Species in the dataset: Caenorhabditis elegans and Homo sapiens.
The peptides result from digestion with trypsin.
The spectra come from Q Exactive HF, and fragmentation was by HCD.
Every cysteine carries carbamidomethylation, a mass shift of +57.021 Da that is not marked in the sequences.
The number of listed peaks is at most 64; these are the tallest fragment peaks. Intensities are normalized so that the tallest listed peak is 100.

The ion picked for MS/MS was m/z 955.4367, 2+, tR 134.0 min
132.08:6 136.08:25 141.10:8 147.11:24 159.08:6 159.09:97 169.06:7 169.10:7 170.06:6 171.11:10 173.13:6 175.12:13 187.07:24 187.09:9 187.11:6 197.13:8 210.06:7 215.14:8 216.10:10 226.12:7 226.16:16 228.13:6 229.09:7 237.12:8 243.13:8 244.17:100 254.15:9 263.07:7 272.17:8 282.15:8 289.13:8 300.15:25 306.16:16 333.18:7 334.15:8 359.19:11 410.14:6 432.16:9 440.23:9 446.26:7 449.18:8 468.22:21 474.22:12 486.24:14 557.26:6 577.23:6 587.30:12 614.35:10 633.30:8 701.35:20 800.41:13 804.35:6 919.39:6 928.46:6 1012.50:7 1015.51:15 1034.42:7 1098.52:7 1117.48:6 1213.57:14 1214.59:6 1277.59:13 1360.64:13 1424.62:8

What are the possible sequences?
#1 EGIWFDM[Oxidation]SQVNLDDPK (prob. 99%)

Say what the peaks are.
147.11 is y1, 244.17 is y2, 359.19 is y3, 474.22 is y4, 587.30 is y5, 701.35 is y6, 800.41 is y7, 928.46 is y8, 1015.51 is y9, 1277.59 is y11, 1424.62 is y12, 187.07 is b2, 300.15 is b3, 486.24 is b4, 633.30 is b5, 226.16 is y2-H2O, 1213.57 is y11-CH4SO, 1360.64 is y12-CH4SO, 169.06 is b2-H2O, 282.15 is b3-H2O, 468.22 is b4-H2O, 159.08 is a2, 272.17 is a3, 171.11 is GI internal, 216.10 is SQ internal, 228.13 is QV internal, 263.07 is DM[Oxidation] internal, 410.14 is FDM[Oxidation] internal, 449.18 is WFD internal, 159.09 is imm W